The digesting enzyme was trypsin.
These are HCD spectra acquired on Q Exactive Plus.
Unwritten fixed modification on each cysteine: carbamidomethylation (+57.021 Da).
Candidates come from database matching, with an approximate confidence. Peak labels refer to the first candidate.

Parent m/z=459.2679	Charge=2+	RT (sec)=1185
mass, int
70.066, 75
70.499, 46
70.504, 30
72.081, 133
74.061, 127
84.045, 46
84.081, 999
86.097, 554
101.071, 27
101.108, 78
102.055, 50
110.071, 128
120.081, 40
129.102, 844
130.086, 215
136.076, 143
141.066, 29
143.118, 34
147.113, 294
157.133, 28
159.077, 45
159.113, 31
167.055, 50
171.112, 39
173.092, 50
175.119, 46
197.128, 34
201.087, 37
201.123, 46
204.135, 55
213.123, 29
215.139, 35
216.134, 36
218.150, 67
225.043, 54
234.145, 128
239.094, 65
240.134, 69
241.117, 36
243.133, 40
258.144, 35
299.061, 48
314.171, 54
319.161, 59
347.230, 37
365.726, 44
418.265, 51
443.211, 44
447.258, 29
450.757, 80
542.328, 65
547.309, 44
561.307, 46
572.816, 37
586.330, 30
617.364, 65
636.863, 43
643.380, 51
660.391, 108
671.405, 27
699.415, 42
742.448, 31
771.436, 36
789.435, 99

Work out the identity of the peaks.
147.113 → y1+
234.145 → y2+
347.230 → y3+
547.309 → y5+
660.391 → y6+
789.435 → y7+
258.144 → b2+
129.102 → y1-H2O+
130.086 → y1-NH3+
216.134 → y2-H2O+
240.134 → b2-H2O+
241.117 → b2-NH3+
213.123 → b4-NH3++
101.108 → a1+
450.757 → precursor-NH3++
314.171 → ELA internal
443.211 → ELAE internal
84.045 → imm(E-H2O)
84.081 → imm(K-NH3)
86.097 → imm(L/I)
102.055 → imm(E)

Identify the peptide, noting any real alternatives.
KELAELSK [near certain]

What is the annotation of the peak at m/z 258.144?
m/z 258.144 is assigned as b2+, that is, the first 2 residues (KE), charge 1+.

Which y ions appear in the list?
y1, y2, y3, y5, y6 and y7.